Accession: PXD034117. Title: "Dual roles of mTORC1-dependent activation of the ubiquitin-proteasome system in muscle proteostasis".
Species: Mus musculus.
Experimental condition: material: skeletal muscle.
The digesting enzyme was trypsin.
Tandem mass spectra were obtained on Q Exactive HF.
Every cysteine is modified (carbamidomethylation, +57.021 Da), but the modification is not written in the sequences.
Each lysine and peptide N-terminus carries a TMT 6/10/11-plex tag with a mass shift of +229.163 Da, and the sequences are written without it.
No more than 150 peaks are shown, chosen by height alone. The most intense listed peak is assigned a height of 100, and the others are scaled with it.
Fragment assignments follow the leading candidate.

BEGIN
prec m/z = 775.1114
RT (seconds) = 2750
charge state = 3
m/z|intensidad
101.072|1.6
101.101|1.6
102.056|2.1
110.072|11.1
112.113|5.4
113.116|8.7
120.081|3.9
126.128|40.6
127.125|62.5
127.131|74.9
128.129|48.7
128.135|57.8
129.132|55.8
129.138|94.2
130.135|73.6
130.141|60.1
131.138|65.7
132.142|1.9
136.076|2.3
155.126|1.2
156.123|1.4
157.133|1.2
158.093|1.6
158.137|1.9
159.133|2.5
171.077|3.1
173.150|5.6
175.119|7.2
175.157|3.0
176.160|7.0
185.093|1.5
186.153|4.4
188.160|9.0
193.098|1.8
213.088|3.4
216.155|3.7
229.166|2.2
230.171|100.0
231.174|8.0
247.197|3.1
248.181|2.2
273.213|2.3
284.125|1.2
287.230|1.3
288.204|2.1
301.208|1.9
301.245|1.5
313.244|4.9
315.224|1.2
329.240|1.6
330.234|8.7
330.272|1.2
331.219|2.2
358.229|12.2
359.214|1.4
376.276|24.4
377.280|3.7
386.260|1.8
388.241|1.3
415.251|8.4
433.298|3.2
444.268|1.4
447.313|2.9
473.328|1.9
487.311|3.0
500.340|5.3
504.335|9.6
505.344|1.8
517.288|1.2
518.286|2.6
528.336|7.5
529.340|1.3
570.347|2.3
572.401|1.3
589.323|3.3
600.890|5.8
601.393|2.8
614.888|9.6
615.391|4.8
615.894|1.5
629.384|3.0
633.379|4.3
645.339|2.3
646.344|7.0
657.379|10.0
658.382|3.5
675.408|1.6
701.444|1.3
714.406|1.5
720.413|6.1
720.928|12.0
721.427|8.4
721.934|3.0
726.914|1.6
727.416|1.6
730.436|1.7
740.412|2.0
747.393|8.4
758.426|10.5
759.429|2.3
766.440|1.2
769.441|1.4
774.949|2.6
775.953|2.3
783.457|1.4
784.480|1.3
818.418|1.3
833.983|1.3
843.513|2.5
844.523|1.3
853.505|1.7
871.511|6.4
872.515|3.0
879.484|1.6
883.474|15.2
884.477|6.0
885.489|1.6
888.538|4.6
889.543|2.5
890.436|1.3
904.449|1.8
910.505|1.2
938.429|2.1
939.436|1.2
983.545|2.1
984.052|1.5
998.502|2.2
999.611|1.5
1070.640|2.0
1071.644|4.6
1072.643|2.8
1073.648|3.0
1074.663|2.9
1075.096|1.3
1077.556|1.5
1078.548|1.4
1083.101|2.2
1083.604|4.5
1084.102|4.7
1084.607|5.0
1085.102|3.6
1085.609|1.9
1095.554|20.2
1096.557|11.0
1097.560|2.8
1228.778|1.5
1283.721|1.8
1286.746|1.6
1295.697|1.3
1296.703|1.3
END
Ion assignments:
y1 +K 376.276
y2 +Q 504.335
y3 +E 633.379
y4 +S 720.413
y5 +Y 883.474
y6 +D 998.502
y7 +P 1095.554
y8++ +K 726.914
y9++ +L 783.457
y10++ +T 833.983
y13++ +GLE 983.545
b1 +Q 358.229
b2 +G 415.251
b3 +L 528.336
b4 +E 657.379
b5 +T 758.426
b6 +L 871.511
b7 +K 1228.778
b7++ 614.888
b9++ +PD 720.928
b12++ +YSE 910.505
y2-NH3 487.311
b5-H2O 740.412
b6-H2O 853.505
a1 330.234
a3 500.340
a4 629.384
a5 730.436
a6 843.513
prec-NH3+++ 769.441
internal KPD 570.347
internal TLK 572.401
internal ETLK 701.444
immonium Q 101.072
immonium E 102.056
immonium Y 136.076
intact tag 230.171
reporter 126.128
reporter 127.125
reporter 127.131
reporter 128.129
reporter 128.135
reporter 129.132
reporter 129.138
reporter 130.135
reporter 130.141
reporter 131.138
reporter 13C 132.142
intact tag 13C 231.174
y1 13C 377.280
b3 13C 529.340
b7++ 13C 615.391
b7++ 13C2 615.894
b4 13C 658.382
b9++ 13C 721.427
b9++ 13C2 721.934
y8++ 13C 727.416
b5 13C 759.429
a6 13C 844.523
b6 13C 872.515
y5 13C 884.477
y13++ 13C 984.052
y7 13C 1096.557
y7 13C2 1097.560
Candidates, best first:
1. QGLETLKPDYSEQK: 99%
Elemental formula: C95[13C]12H174N21[15N]3O32 | Theoretical neutral mass: 2322.3040 Da | Mass error: +3.6 ppm | Share of listed intensity explained: 80% | Cleavages seen: 13 of 13 | Protein's organism: Mus musculus | Order not fixed by the main ion series: none